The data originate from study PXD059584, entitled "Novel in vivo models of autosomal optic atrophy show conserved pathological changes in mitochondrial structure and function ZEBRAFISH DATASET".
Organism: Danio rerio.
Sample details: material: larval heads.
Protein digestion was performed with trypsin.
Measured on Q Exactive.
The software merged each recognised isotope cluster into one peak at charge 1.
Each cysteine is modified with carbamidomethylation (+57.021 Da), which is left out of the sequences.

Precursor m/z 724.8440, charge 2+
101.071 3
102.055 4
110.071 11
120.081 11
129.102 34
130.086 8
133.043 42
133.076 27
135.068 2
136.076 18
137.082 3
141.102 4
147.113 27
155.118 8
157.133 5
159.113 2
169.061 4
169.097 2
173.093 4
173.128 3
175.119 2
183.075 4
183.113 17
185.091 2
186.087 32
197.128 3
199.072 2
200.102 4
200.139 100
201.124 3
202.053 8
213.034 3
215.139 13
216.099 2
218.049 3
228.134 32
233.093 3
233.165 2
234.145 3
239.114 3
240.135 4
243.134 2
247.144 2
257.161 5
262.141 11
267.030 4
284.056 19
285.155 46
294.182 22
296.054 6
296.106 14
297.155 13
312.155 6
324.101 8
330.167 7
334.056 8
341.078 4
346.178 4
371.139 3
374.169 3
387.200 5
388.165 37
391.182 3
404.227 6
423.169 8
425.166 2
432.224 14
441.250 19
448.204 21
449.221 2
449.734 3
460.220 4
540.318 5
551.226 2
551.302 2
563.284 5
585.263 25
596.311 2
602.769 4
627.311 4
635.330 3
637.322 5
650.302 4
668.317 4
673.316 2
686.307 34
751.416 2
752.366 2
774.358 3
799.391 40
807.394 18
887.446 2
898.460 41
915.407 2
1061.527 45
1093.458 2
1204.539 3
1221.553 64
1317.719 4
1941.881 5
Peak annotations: [(200.139, "a2"), (1221.553, "y10"), (1061.527, "y9"), (133.043, "Imm-C(cam)"), (898.460, "y8"), (799.391, "y7"), (388.165, "b3"), (686.307, "y6"), (129.102, "y1-18"), (228.134, "b2"), (147.113, "y1"), (585.263, "y5"), (448.204, "y4"), (136.076, "Imm-Y"), (296.106, "int. CY-28"), (215.139, "int. IT"), (262.141, "y2"), (110.071, "Imm-H"), (423.169, "int. CYV"), (130.086, "y1-17"), (324.101, "int. CY"), (102.055, "Imm-E"), (602.769, "y10-17^2+"), (650.302, "b5"), (239.114, "int. TH"), (371.139, "b3-17"), (449.734, "y8^2+"), (197.128, "int. IT-18"), (1204.539, "y10-17"), (391.182, "y3"), (551.226, "b4")]
Putative peptide: NLCYVITHGEDK (0.99)
Modifications: only the fixed ones | Chemical formula: C62H97N17O21S | Calculated monoisotopic mass: 1447.6766 Da | Precursor error: -2.2 ppm | Intensity explained: 60% | Cleavages seen: 10 of 11 | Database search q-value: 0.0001 | Protein match: Myosin regulatory light chain 10 (myl10, Q567X8) | Location: 153-164 | Protein's organism: Danio rerio | Stretches of unproven order: N1-L2